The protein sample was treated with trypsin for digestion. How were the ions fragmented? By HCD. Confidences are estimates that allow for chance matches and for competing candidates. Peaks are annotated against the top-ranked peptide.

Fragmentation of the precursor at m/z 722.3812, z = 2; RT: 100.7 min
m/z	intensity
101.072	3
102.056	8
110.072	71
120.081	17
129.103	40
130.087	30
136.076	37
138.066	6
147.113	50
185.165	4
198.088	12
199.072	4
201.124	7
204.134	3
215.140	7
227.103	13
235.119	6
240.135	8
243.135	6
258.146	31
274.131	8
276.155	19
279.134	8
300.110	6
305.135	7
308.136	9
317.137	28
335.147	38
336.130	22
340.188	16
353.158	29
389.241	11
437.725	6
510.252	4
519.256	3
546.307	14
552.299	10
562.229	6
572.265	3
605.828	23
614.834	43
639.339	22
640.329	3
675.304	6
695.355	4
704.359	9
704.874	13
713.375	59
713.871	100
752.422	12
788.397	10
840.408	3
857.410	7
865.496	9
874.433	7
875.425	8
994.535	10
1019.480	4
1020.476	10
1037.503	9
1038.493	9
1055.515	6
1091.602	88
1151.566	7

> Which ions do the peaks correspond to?
147.113,y1
276.155,y2
389.241,y3
552.299,y4
639.339,y5
752.422,y6
865.496,y7
994.535,y8
1091.602,y9
546.307,y9++
614.834,y10++
353.158,b3
1055.515,b9
129.103,y1-H2O
130.087,y1-NH3
258.146,y2-H2O
605.828,y10-H2O++
198.088,b2-H2O
199.072,b2-NH3
335.147,b3-H2O
336.130,b3-NH3
562.229,b5-NH3
675.304,b6-NH3
788.397,b7-NH3
874.433,b8-H2O
875.425,b8-NH3
437.725,b8-H2O++
1037.503,b9-H2O
1038.493,b9-NH3
519.256,b9-H2O++
1151.566,b10-NH3
640.329,b11-H2O++
101.072,a1
713.375,parent-H2O++
713.871,parent-NH3++
201.124,internal IS
215.140,internal EI-CO
227.103,internal PE
235.119,internal HP
243.135,internal EI
340.188,internal PEI
102.056,imm E
110.072,imm H
136.076,imm Y

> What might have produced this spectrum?
QSHPEIISYLEK
Conf.: secure, 99%